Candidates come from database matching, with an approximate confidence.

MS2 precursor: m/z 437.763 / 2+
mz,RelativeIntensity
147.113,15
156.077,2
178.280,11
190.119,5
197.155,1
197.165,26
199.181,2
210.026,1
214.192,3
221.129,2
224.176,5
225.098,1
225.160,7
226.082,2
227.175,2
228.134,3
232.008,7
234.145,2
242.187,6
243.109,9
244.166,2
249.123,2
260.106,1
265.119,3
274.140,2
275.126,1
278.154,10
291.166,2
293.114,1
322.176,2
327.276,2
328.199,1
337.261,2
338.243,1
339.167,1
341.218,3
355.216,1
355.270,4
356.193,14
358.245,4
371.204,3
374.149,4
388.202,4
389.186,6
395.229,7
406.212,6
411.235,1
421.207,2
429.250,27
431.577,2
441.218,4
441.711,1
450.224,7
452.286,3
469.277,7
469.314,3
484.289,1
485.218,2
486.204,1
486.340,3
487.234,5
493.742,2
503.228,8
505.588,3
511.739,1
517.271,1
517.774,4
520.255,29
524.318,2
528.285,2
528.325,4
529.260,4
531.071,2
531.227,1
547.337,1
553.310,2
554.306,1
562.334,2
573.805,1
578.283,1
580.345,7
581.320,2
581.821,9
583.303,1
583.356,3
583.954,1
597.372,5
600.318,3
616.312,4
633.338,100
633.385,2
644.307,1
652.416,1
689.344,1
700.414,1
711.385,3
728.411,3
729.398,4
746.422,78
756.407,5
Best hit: KIINQMK (99%)
Mods: none; Chemical formula: C38H71N11O10S; Calculated monoisotopic mass: 873.5106 Da; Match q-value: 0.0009; Neutral mass: 873.511 Da
Peak identities:
147.11 y1
199.18 int II-28
214.19 a2
224.18 b2-18
225.16 b2-17
227.18 int II
228.13 int IN
242.19 b2
243.11 int NQ
260.11 int QM
278.15 y2
327.28 a3
337.26 b3-18
338.24 b3-17
341.22 int IIN
355.27 b3
356.19 b6-17(2+)
374.15 int NQM
388.20 y3-18
389.19 y3-17
406.21 y3
429.25 p-17(2+)
452.29 b4-17
469.28 int IINQ
469.31 b4
487.23 int INQM
503.23 y4-17
520.26 y4
580.35 b5-17
597.37 b5
616.31 y5-17
633.34 y5
700.41 a6
711.39 b6-17
728.41 b6
729.40 y6-17
746.42 y6

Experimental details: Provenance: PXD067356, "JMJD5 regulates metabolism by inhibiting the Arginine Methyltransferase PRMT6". Species listed for the study: Homo sapiens and Mus musculus. PAC digest on HILIC beads (KingFisher) with trypsin; nanoLC on 25 cm Aurora C18 column, 70 min gradient; Orbitrap Fusion Lumos, DIA mode (45 windows). Recorded for this sample: genotype: JMJD5 wild type. The digestion used trypsin. Instrument: Orbitrap Fusion Lumos, HCD.